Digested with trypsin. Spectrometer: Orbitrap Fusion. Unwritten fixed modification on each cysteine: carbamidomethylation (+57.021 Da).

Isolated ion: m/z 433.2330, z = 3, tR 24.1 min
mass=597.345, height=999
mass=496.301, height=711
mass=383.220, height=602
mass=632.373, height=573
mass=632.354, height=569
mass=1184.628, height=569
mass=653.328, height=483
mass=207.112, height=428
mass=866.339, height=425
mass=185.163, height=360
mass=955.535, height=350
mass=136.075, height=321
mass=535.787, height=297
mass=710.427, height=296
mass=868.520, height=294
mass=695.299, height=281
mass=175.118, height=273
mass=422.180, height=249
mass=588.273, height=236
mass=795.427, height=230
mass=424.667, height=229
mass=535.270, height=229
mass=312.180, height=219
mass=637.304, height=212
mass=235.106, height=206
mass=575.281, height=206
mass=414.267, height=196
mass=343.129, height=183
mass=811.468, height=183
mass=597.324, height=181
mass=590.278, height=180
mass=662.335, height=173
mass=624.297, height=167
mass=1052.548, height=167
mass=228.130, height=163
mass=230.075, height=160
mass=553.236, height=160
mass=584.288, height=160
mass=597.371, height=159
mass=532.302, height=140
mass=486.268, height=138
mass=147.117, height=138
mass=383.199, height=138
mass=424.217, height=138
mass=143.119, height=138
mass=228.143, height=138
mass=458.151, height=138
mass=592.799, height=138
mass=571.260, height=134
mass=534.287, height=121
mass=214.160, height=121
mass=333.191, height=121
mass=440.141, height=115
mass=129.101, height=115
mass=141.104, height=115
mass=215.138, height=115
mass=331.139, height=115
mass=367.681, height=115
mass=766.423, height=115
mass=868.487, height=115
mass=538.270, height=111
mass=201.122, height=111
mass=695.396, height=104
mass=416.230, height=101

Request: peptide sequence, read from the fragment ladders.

Since the precursor at m/z 433.2330 has charge 3+, its neutral mass is 1296.677 Da.

Stepping through the y ions from the C-terminus, beginning from water plus a proton (19.018):
y1 175.118: +156.100 = R
y2 312.180: +137.062 = H
y3 383.220: +71.040 = A
y4 496.301: +113.081 = L/I
y5 597.345: +101.044 = T
y6 710.427: +113.082 = L/I
y7 811.468: +101.041 = T
y8 868.487: +57.019 = G
y9 955.535: +87.048 = S
Gap between the last y ion and the whole peptide (MH+): 342.15 = a gap (residues unknown)

Stepping through the b ions from the N-terminus, beginning from a proton (1.007):
b2 228.130: +227.123 = tentatively A + R, or L/I + N, or Q + V, order unknown
b(n) 588.273: +360.143 = a gap (residues unknown)

The complement of y 955.535 lies 115.03 from b 228.130: D

Reading, N- to C-terminus: <227.123>DSGTLTLAHR (unresolved stretches are given as masses). Mass does not tell L from I, so L stands for either.

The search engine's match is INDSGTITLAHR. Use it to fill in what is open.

Gap 227.123 -> IN (227.127)
Peptide mass: 1296.679 Da (calculated).

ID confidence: confident
Explained peaks:
- y1, 175.118
- b2, 228.130
- y2, 312.180
- y3, 383.220
- y4, 496.301
- y10^2, 535.787
- y11-17^2, 584.288
- b6, 588.273
- y11^2, 592.799
- y5, 597.345
- y6, 710.427
- y7, 811.468
- y8, 868.487
- y9, 955.535
- y10-18, 1052.548